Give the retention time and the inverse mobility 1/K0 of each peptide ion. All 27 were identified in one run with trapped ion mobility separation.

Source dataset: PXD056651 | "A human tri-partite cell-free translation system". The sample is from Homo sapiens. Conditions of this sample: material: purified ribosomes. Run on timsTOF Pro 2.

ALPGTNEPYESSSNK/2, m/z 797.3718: 32.9 min, 1/K0 1.010
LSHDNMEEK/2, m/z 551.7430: 9.2 min, 1/K0 0.891
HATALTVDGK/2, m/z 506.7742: 16.5 min, 1/K0 0.841
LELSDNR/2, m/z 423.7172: 22.3 min, 1/K0 0.775
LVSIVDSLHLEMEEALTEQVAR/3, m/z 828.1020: 104.3 min, 1/K0 1.071
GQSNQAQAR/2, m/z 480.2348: 2.1 min, 1/K0 0.777
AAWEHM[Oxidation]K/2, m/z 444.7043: 9.8 min, 1/K0 0.781
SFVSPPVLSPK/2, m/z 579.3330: 68.1 min, 1/K0 0.894
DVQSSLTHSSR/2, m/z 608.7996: 18.8 min, 1/K0 0.938
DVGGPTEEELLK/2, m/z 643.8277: 56.9 min, 1/K0 0.927
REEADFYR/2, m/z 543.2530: 20.3 min, 1/K0 0.856
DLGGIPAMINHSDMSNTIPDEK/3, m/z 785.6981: 79.9 min, 1/K0 0.928
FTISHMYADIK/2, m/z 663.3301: 59.3 min, 1/K0 0.997
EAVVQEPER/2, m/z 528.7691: 20.9 min, 1/K0 0.846
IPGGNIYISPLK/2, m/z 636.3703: 72.8 min, 1/K0 0.945
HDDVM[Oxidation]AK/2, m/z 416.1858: 3.1 min, 1/K0 0.769
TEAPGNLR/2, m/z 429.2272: 17.4 min, 1/K0 0.753
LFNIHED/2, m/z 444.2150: 47.6 min, 1/K0 0.781
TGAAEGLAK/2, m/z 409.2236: 13.8 min, 1/K0 0.738
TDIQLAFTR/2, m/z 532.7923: 64.0 min, 1/K0 0.846
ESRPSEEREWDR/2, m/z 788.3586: 14.4 min, 1/K0 0.984
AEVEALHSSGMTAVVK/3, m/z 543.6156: 47.4 min, 1/K0 0.833
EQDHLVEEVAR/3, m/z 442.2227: 32.2 min, 1/K0 0.754
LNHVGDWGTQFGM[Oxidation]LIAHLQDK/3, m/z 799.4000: 96.0 min, 1/K0 1.010
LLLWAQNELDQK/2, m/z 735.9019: 80.7 min, 1/K0 1.016
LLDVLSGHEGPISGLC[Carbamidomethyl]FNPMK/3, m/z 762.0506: 98.3 min, 1/K0 0.903
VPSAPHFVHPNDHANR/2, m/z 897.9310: 24.8 min, 1/K0 1.092